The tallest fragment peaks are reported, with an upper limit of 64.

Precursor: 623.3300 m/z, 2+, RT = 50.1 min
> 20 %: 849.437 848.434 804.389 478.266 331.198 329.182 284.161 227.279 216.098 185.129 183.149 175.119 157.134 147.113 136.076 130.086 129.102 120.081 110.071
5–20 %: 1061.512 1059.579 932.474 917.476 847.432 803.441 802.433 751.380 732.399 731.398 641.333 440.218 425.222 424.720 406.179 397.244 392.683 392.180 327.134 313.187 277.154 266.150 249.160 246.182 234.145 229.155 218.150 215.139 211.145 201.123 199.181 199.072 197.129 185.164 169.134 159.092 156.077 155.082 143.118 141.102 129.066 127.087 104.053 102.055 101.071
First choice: TNLLYYFPSK (almost certain)
Mods: none; Precursor mass error: +1.1 ppm; Matched intensity: 43%; Bonds covered: 8 of 9; Precursor neutral mass: 1244.645 Da; Order not shown by the fragments: T1-N2
Annotated peaks: y1 147.113 | y2 234.145 | y3 331.198 | y4 478.266 | y5 641.333 | y6 804.389 | y7 917.476 | b2 216.098 | b3 329.182 | y1-H2O 129.102 | y1-NH3 130.086 | y3-H2O 313.187 | b2-NH3 199.072 | int. LYY 440.218 | imm(F) 120.081 | imm(Y) 136.076

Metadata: Digest: trypsin. Fragmentation: HCD.